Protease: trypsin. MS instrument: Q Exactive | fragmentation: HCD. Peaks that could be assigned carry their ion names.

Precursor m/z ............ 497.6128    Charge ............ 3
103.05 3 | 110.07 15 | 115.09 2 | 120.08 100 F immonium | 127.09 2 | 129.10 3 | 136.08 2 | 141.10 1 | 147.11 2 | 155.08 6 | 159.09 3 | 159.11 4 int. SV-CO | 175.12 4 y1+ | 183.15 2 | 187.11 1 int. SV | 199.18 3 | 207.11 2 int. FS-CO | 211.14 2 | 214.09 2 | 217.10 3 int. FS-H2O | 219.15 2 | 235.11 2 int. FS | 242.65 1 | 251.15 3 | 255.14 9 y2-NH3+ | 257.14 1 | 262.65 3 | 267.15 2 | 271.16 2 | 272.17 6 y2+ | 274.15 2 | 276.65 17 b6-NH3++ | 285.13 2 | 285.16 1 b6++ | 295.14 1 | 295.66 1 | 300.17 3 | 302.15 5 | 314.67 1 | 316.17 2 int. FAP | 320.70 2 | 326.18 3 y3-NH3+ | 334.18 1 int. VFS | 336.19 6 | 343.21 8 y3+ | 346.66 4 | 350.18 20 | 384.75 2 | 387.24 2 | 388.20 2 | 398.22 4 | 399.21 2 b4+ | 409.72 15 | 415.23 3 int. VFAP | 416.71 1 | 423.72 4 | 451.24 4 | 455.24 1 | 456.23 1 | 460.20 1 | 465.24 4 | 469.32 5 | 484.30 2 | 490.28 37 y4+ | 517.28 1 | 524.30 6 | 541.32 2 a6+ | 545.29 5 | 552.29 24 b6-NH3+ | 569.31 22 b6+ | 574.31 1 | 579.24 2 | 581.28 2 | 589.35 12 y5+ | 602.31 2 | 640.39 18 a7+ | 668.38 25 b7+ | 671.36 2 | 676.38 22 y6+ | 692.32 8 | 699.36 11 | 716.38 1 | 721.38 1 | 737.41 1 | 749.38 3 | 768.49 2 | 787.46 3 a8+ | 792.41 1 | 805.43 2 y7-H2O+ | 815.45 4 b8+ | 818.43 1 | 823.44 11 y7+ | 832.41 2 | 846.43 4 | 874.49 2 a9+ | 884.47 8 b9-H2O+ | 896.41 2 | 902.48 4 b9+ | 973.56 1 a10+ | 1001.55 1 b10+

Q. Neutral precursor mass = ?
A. It comes to 1489.817 Da, via (m/z − 1.00728) × 3.

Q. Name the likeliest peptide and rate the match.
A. GRANLGVFSVFAPR (99%)